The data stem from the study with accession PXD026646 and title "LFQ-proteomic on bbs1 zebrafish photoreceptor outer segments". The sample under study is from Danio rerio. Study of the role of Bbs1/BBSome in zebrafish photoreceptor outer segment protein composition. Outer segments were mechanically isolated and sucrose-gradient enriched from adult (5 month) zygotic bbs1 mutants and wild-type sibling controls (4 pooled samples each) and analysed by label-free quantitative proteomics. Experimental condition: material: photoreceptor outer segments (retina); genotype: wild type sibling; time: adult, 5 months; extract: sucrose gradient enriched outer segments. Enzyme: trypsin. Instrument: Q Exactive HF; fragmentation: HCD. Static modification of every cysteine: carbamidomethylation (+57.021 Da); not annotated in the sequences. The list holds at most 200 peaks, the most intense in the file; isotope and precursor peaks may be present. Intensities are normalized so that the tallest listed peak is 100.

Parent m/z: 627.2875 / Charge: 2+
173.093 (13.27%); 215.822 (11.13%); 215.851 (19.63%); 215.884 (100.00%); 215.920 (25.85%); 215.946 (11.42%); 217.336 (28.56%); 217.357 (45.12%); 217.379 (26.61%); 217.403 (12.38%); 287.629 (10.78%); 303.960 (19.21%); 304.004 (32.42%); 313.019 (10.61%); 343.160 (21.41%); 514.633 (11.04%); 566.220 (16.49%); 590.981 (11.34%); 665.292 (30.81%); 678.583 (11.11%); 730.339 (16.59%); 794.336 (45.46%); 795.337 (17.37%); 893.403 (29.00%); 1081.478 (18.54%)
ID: ATSTVEVDM(+15.99)ER
Estimated probability: 99%
Not ruled out: none found
PTMs: oxidation on M9
Theoretical neutral mass: 1252.5605 Da
Precursor mass error: -0.1 ppm
Cleavages seen: 5 of 10
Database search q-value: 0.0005
Neutral mass: 1252.560 Da
Order not shown by the fragments: A1-T2, S3-T4, D8-R11
Fragment matches:
173.093 → b2
343.160 → b4-H2O
566.220 → y4
665.292 → y5
730.339 → y6-CH4SO
794.336 → y6
795.337 → y6 isotope
893.403 → y7
1081.478 → y9